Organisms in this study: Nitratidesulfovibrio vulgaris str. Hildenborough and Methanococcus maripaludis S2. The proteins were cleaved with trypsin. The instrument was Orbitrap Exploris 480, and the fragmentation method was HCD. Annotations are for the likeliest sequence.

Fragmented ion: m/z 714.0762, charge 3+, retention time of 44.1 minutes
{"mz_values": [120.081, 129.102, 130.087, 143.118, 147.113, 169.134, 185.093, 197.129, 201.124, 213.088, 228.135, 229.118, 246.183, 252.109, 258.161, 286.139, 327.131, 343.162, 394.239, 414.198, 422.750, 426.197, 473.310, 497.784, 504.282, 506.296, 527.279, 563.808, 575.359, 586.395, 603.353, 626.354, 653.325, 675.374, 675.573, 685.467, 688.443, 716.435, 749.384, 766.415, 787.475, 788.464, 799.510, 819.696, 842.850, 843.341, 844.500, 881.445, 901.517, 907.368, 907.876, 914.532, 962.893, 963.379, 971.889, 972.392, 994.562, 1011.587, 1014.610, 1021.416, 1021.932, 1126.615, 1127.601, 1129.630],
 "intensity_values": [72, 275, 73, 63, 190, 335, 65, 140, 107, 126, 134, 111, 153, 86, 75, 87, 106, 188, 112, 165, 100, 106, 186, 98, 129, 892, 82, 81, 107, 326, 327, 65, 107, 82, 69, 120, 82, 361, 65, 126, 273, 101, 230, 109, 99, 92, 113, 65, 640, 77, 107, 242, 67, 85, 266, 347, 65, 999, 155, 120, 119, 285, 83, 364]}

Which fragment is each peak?
  147.11 y(1) +K
  246.18 y(2) +V
  473.31 y(4) +NI
  586.40 y(5) +L
  685.47 y(6) +V
  799.51 y(7) +N
  914.53 y(8) +D
  1011.59 y(9) +P
  506.30 y(9)^2
  1126.62 y(10) +D
  563.81 y(10)^2
  504.28 b(4)
  603.35 b(5) +V
  716.44 b(6) +L
  787.48 b(7) +A
  394.24 b(7)^2
  844.50 b(8) +G
  422.75 b(8)^2
  901.52 b(9) +G
  1014.61 b(10) +L
  1129.63 b(11) +D
  129.10 y(1)-H2O
  130.09 y(1)-NH3
  994.56 y(9)-NH3
  497.78 y(9)-NH3^2
  258.16 b(2)-H2O
  575.36 a(5)
  688.44 a(6)
  185.09 internal DP-CO
  201.12 internal DI-CO
  213.09 internal DP
  228.14 internal LN
  229.12 internal DI
  286.14 internal GLD
  327.13 internal PDN
  343.16 internal GGLD
  426.20 internal PDNV
  653.33 internal PDNVLN
  120.08 imm(F)

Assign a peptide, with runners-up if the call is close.
KFDIVLAGGLDPDNVLNIVK
Assignment confidence: 99%